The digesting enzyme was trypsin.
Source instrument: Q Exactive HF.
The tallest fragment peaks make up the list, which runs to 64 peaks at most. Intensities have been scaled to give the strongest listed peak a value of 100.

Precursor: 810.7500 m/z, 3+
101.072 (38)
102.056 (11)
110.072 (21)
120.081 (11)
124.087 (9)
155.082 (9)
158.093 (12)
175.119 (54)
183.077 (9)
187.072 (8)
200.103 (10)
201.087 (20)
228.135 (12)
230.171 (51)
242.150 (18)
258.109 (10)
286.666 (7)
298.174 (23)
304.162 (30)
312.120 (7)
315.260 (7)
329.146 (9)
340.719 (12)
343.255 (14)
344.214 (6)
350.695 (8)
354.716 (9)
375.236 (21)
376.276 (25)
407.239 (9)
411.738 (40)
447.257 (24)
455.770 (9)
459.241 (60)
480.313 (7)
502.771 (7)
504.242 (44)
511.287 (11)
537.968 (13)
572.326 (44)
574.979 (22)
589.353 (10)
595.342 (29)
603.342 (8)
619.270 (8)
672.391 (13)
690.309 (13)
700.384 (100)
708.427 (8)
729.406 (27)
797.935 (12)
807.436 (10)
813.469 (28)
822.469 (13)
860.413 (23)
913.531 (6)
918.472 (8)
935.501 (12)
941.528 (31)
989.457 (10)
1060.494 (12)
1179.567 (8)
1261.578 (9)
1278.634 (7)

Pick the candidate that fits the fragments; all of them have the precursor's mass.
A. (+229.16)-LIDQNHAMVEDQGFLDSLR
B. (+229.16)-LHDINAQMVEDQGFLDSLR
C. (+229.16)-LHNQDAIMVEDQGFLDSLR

B. Totals of matched b and y ions: 10 for A, 17 for B and 10 for C.

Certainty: confident
Fragment assignments: 101.072: Imm-Q, 102.056: Imm-E, 110.072: Imm-H, 120.081: Imm-F, 158.093: y1-NH3, 175.119: y1, 230.171: whole tag, 298.174: b3^2, 315.260: a1, 343.255: b1, 354.716: b4^2, 375.236: y3, 411.738: b5^2, 447.257: b6^2, 480.313: b2, 502.771: b7-NH3^2, 511.287: b7^2, 595.342: b3, 603.342: y5, 708.427: b4, 807.436: y7, 822.469: b5, 918.472: y8-NH3, 935.501: y8, 1179.567: y10, 1278.634: y11